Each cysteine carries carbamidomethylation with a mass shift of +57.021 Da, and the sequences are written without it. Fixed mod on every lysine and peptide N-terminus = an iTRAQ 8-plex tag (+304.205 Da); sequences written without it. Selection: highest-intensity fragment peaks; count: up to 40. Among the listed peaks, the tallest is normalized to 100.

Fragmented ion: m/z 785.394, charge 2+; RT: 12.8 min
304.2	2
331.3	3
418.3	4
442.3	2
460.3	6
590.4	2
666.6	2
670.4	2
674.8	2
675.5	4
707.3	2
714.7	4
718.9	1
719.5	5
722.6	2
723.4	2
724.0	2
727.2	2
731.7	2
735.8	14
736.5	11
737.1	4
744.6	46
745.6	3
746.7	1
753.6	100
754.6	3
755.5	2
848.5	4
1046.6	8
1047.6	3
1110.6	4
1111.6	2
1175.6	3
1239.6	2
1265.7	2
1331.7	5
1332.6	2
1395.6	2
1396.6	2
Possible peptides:
1. LTAEEM[Oxidation]DERR - 0.90
Mods: oxidation on M6; Calculated mass: 1568.7771 Da; Share of listed intensity explained: 13%; Bonds covered: 7 of 9; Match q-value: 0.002; Residues the ladder does not order: T2-A3, M6-D7
Peak identities: 331.3 = y2 | 418.3 = b1 | 442.3 = y3-H2O | 460.3 = y3 | 590.4 = b3 | 719.5 = b4 | 848.5 = b5 | 1110.6 = b7 | 1111.6 = b7 13C | 1239.6 = b8 | 1395.6 = b9 | 1396.6 = b9 13C

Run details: Organism of origin: Rattus rattus. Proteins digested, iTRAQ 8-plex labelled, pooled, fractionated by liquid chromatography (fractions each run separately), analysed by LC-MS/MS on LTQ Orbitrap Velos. Sample conditions: material: INS-1E insulinoma cells; strain: INS-1E. Digestion: trypsin. The fragmentation method was CID, and the measurements were made on LTQ Orbitrap Velos. Fragments were measured at unit resolution, so match them within 0.5 m/z.